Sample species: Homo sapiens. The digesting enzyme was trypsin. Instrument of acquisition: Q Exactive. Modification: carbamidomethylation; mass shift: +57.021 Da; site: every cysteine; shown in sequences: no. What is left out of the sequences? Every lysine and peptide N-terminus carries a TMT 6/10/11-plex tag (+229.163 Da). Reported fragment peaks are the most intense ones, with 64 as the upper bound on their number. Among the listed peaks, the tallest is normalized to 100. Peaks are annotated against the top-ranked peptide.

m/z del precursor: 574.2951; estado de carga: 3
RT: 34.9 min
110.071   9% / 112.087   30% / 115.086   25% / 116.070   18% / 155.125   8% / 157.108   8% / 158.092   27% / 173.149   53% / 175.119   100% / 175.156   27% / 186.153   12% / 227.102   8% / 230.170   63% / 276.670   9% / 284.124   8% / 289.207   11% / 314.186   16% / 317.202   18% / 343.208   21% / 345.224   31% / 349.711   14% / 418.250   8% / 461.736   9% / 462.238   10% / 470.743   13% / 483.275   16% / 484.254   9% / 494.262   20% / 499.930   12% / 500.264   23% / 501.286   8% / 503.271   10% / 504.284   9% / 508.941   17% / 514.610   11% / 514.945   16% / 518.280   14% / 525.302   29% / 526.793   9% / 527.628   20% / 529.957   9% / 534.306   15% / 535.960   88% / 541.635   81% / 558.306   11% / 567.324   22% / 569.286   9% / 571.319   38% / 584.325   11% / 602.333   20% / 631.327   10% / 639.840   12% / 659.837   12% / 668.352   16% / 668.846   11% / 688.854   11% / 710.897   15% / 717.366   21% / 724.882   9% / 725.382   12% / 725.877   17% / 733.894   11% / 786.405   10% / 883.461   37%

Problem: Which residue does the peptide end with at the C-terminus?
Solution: Arginine [R].

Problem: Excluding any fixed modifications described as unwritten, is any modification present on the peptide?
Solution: Yes, the peptide carries phosphorylation on S1.

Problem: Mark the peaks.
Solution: 112.087 R-NH3 immonium | 157.108 y1-H2O | 158.092 y1-NH3 | 175.119 y1 | 230.170 cleaved tag | 284.124 int(PEG) | 345.224 y3 | 526.793 b7-H3PO4^2 | 541.635 prec-H3PO4^3 | 571.319 y5 | 639.840 b9-H3PO4^2 | 668.352 b10-H3PO4^2 | 786.405 y7 | 883.461 y8

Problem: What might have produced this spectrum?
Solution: S(ph)RERPSQPEGLR [98%]

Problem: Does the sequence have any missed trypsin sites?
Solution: 1 in total, after R2.

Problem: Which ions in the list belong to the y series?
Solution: y1, y3, y5, y7 and y8.

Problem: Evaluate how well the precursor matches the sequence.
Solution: The mass error is +0.8 ppm, as the calculated m/z is 574.2946.

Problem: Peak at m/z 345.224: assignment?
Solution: Peak at m/z 345.224, assigned y3: the last 3 residues (GLR), charge 1+.